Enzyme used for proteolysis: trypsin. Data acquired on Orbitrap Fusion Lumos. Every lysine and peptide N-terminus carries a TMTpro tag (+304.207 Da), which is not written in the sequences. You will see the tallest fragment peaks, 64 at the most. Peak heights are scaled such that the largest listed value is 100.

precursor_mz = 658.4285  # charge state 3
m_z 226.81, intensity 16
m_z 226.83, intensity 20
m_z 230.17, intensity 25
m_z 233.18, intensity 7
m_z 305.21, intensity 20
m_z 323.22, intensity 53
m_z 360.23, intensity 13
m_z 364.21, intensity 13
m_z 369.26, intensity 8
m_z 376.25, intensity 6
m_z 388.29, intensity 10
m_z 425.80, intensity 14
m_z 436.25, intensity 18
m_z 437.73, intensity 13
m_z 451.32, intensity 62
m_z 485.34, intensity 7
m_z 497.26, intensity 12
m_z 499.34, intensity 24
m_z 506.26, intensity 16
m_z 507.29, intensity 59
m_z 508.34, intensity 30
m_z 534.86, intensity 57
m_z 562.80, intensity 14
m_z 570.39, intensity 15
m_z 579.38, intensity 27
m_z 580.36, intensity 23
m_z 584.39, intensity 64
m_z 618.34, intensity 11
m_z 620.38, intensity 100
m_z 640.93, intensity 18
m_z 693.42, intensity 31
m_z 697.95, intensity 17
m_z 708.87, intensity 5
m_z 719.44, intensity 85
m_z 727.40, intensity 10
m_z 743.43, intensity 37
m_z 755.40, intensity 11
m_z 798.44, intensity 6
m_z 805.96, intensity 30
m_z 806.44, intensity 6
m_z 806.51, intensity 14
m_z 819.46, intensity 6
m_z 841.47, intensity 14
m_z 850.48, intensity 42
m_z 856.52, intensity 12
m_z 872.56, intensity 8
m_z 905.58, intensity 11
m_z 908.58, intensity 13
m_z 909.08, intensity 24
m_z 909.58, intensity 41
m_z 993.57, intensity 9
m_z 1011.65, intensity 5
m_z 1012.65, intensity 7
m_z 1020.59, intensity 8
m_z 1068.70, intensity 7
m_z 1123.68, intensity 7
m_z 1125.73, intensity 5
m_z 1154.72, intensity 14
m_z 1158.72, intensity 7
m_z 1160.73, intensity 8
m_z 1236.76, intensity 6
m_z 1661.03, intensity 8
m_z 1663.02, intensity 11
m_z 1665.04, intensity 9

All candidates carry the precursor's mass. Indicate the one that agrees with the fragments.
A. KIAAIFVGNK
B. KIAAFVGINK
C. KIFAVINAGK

Option C. b and y ion matches: 5 for A, 5 for B and 16 for C.

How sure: firm, 99%
Labelled peaks: y1+ +K (451.32) | y2+ +G (508.34) | y3+ +A (579.38) | y4+ +N (693.42) | y5+ +I (806.51) | y6+ +V (905.58) | y8+ +FA (1123.68) | y9+ +I (1236.76) | b1++ +K (369.26) | b2++ +I (425.80) | b3++ +F (499.34) | b4+ +A (1068.70) | b4++ (534.86) | b5++ +V (584.39) | b6++ +I (640.93) | b7++ +N (697.95) | intact tag (305.21)